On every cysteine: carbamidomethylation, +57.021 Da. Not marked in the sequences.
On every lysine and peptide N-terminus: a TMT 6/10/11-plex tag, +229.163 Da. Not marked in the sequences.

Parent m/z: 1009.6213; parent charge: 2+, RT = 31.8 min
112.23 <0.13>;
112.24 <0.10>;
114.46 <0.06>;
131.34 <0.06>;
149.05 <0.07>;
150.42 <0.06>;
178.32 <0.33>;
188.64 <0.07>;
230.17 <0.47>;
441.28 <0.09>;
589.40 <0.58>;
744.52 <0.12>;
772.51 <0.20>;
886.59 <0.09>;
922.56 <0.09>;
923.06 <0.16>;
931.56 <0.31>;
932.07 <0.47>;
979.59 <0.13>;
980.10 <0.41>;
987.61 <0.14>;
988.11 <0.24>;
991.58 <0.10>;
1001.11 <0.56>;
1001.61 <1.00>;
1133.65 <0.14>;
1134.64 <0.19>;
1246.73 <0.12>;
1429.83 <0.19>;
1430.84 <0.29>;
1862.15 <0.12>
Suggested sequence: ANKITITNDKGR
Probability correct: 90%
Calculated mass: 2017.2253 Da
Precursor mass error: +1.4 ppm
Matched intensity: 55%
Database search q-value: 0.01
Order not fixed by the main ion series: A1-K3, T5-D9, K10-G11
Peak identities: 589.40 y(3)+ +KGR | 1133.65 y(8)+ | 1246.73 y(9)+ +I | 772.51 b(3)+ +ANK | 1429.83 b(9)+ | 922.56 b(11)++ +KG | 744.52 a(3)+ | 1001.11 prec-NH3++ | 230.17 tag ion | 923.06 b(11)++ M+1 | 1001.61 prec-NH3++ M+1 | 1430.84 b(9)+ M+1

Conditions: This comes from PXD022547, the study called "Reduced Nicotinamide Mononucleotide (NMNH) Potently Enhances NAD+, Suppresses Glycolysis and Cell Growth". Taxon: Homo sapiens. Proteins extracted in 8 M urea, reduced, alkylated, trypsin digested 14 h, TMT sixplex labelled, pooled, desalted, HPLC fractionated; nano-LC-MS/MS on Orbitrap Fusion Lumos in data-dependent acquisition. Conditions of this sample: material: cultured cells. The proteins had been digested by trypsin. How were the spectra acquired? On Orbitrap Fusion Lumos, using HCD.